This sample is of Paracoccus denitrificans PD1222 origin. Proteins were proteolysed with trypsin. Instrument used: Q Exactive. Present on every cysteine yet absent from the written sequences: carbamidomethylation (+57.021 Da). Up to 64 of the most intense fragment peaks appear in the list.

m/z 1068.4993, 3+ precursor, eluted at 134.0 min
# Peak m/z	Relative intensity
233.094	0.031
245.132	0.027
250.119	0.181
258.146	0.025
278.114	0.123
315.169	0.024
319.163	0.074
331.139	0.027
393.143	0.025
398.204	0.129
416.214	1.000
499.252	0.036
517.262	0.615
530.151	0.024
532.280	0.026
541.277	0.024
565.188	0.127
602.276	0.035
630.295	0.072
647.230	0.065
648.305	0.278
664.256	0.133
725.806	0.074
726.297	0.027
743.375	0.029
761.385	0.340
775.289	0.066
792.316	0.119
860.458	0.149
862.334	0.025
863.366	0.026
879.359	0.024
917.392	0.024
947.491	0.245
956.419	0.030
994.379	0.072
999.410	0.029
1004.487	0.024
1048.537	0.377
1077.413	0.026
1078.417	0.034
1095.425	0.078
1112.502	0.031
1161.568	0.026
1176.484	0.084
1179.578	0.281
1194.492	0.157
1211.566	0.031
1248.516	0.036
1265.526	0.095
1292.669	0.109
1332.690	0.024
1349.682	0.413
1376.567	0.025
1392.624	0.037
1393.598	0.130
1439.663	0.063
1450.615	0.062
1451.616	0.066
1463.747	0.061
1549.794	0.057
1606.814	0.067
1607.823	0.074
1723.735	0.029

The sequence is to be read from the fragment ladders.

Charge 3+ and m/z 1068.4993 put the neutral mass of the precursor at 3202.476 Da.

The y series goes from the C-terminus, and its starting value is water plus a proton (19.018):
y? 319.163: +300.145 = residues left unassigned
y? 416.214: +97.051 = P
y? 517.262: +101.048 = T
y? 648.305: +131.043 = M
y? 761.385: +113.080 = L/I
y? 860.458: +99.073 = V
y? 947.491: +87.033 = S
y? 1048.537: +101.046 = T
y? 1179.578: +131.041 = M
y? 1292.669: +113.091 = L/I
y? 1349.682: +57.013 = G
y? 1549.794: +200.112 = a gap that fits L/I + S, or T + V (order open)
y? 1606.814: +57.020 = G
The gap from the last y ion to the whole peptide (MH+) is 1596.67, which corresponds to residues left unassigned

b ladder (N-terminus first), start = proton (1.007):
b2 278.114: +277.107 = a gap that fits N + Y (order open)
b3 393.143: +115.029 = D
b5 565.188: +172.045 = a gap that fits D + G (order open)
b6 664.256: +99.068 = V
b7 792.316: +128.060 = Q
b8 879.359: +87.043 = S
b9 994.379: +115.020 = D
b10 1095.425: +101.046 = T
b11 1194.492: +99.067 = V
b12 1265.526: +71.034 = A
b13 1393.598: +128.072 = Q
b14 1450.615: +57.017 = G

Across the two ladders, b 1450.615 to the complement of y 1606.814: 147.06 = F

The steps fix <gap 277.107>D<gap 172.045>VQSDTVAQGFG<gap 200.112>GLMTSVLMTP<gap 300.145>, where a mass stands for residues that they leave open. L is written for L/I.

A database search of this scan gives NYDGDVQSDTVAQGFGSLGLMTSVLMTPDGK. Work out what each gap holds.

Gap 277.107 -> NY (277.106)
Gap 172.045 -> GD (172.048)
Gap 200.112 -> SL (200.116)
Gap 300.145 -> DGK (300.143)
Total: 3202.480 Da calculated, 3202.476 Da from the precursor.

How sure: confident
Ion assignments:
internal-MT	233.094
internal-LM	245.132
a2	250.119
internal-GSL	258.146
b2	278.114
internal-VQS	315.169
y3	319.163
b3	393.143
y4-H2O	398.204
y4	416.214
y5-H2O	499.252
y5	517.262
b5	565.188
y6-H2O	630.295
b6-NH3	647.230
y6	648.305
b6	664.256
y7-H2O	743.375
y7	761.385
b7-NH3	775.289
b7	792.316
y8	860.458
b8-NH3	862.334
b8	879.359
y9	947.491
b9	994.379
y10	1048.537
b10-H2O	1077.413
b10-NH3	1078.417
b10	1095.425
y11-H2O	1161.568
b11-H2O	1176.484
y11	1179.578
b11	1194.492
b12-NH3	1248.516
b12	1265.526
y12	1292.669
y13	1349.682
b13-NH3	1376.567
b13	1393.598
b14	1450.615
b14 iso1	1451.616
y15	1549.794
y16	1606.814
y16 iso1	1607.823
b17-H2O	1723.735